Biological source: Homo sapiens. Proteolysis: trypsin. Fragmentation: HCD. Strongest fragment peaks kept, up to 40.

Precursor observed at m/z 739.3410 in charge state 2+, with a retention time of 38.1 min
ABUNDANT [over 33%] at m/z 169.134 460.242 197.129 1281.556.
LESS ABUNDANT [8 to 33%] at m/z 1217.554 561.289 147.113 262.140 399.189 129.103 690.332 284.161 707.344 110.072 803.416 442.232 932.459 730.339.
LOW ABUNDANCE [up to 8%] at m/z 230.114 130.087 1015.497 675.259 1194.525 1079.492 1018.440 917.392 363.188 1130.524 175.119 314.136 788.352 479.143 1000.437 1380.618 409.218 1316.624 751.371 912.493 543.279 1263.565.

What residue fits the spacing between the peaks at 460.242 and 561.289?
Here the gap is 101.047, a match for threonine (T) with its residue mass of 101.048.

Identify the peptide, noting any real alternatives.
PVSDM[Oxidation]ELETPTDK [high, 99%]

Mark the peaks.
{"y1": 147.11, "y2": 262.14, "y3": 363.19, "y4": 460.24, "y5": 561.29, "y6": 690.33, "y7": 803.42, "y8": 932.46, "y9": 1079.49, "y10": 1194.53, "y11": 1281.56, "y12": 1380.62, "b2": 197.13, "b3": 284.16, "b4": 399.19, "b7": 788.35, "b8": 917.39, "b9": 1018.44, "y1-18": 129.10, "y1-17": 130.09, "y4-18": 442.23, "y5-18": 543.28, "y9-64": 1015.50, "y10-64": 1130.52, "y11-64": 1217.55, "y12-64": 1316.62, "b9-18": 1000.44, "a2": 169.13, "prec-64^2": 707.34, "prec-18^2": 730.34, "internal PTD": 314.14, "internal SDM[Oxidation]E": 479.14}

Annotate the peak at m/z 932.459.
m/z 932.459 is y8: the last 8 residues (ELETPTDK), charge 1+.

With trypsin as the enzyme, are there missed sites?
None were missed.